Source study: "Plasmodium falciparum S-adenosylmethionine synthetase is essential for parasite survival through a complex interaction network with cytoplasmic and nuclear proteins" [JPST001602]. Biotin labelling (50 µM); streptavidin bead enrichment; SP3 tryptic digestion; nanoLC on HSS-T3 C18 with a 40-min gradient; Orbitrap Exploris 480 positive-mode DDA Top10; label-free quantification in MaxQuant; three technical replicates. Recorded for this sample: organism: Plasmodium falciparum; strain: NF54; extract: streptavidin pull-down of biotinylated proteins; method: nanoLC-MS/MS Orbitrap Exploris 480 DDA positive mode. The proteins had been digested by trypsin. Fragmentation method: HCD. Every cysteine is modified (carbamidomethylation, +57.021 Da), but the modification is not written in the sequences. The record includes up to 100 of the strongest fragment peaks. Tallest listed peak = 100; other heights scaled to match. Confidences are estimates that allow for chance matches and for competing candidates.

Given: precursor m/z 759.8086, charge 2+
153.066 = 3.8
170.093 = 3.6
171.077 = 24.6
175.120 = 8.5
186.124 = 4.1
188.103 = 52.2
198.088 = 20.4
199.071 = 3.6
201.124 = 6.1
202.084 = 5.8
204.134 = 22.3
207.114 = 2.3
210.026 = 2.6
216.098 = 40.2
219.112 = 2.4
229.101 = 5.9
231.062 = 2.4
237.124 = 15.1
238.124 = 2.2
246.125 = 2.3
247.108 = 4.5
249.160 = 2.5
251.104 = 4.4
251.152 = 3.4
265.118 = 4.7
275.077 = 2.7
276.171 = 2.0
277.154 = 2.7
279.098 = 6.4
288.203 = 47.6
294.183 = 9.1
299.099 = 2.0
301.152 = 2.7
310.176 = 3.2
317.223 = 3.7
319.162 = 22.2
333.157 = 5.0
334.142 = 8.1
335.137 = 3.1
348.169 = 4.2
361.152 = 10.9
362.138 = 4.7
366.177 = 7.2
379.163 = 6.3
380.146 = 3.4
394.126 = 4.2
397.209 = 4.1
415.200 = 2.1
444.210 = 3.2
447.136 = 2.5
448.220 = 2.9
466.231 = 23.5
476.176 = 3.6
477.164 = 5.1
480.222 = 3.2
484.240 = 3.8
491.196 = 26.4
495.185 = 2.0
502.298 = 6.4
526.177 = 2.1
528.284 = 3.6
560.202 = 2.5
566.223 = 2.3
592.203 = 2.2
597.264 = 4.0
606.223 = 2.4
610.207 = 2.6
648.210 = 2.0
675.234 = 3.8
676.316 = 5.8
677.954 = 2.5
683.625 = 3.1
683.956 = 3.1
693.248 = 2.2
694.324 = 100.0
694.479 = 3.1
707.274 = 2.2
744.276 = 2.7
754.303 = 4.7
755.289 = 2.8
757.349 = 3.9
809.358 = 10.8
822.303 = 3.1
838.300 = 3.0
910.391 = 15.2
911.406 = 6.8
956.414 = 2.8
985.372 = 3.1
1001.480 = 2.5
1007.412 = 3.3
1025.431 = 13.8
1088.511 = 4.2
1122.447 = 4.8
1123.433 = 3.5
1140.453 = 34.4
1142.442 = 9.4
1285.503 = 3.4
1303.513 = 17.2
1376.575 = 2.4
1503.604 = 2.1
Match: NTYDDTDPMFDGK, 0.99
Modified residues: none; Elemental formula: C64H91N15O26S; Intensity explained: 64%; Backbone bonds with an ion: 9 of 12; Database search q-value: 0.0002; Residues whose order the peaks leave open: N1-T2, P8-M9, G12-K13
Ions assigned: 204.134: y2, 319.162: y3, 466.231: y4, 694.324: y6, 809.358: y7, 910.391: y8, 1025.431: y9, 1140.453: y10, 1303.513: y11, 216.098: b2, 379.163: b3, 186.124: y2-H2O, 301.152: y3-H2O, 448.220: y4-H2O, 676.316: y6-H2O, 1007.412: y9-H2O, 1122.447: y10-H2O, 1123.433: y10-NH3, 1285.503: y11-H2O, 198.088: b2-H2O, 199.071: b2-NH3, 361.152: b3-H2O, 362.138: b3-NH3, 476.176: b4-H2O, 477.164: b4-NH3, 188.103: a2, 229.101: internal PM, 231.062: internal DD, 237.124: internal TY-CO, 247.108: internal TY-H2O, 251.104: internal YD-CO, 265.118: internal TY, 279.098: internal YD, 380.146: internal TYD, 394.126: internal YDD, 447.136: internal DDTD, 491.196: internal DPMF
Further peaks fit a co-eluting peptide: DLHNCNFSNSSDKNDSFFK/3 at m/z 759.33, with 294.183: y2, 366.177: b3, 480.222: b4, 528.284: y4, 757.349: y6